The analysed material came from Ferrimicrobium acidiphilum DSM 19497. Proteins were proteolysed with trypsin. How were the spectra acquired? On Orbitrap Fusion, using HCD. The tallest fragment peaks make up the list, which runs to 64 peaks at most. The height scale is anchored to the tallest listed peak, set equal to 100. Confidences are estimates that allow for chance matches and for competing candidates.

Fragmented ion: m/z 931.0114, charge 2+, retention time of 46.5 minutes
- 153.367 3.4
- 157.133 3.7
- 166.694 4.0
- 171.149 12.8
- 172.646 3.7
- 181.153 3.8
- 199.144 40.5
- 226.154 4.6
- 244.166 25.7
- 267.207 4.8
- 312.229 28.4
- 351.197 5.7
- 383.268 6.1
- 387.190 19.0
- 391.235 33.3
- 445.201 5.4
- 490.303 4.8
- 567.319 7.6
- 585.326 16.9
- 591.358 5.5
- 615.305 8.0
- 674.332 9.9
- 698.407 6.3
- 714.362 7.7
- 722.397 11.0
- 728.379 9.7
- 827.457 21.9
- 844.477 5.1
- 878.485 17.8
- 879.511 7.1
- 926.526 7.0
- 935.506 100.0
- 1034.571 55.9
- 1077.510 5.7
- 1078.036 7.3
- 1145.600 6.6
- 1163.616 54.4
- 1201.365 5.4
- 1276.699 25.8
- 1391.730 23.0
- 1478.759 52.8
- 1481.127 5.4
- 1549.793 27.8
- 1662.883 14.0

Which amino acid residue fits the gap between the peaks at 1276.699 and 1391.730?
The difference is 115.031, which corresponds to aspartate (D), residue mass 115.027.

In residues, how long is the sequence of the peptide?
Peptide length = 18 residues.

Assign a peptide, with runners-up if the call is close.
VVLASDLEVGGVMTVFPK
Certainty: near certain

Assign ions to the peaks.
171.149 a2; 199.144 b2; 226.154 y2-18; 244.166 y2; 312.229 b3; 383.268 b4; 387.190 LASD internal; 391.235 y3; 490.303 y4; 567.319 b6-18; 585.326 b6; 591.358 y5; 698.407 b7; 722.397 y6; 827.457 b8; 878.485 y8; 926.526 b9; 935.506 y9; 1034.571 y10; 1145.600 y11-18; 1163.616 y11; 1276.699 y12; 1391.730 y13; 1478.759 y14; 1549.793 y15; 1662.883 y16

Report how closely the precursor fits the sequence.
Using the theoretical m/z of 931.0106, one obtains an error of +0.8 ppm.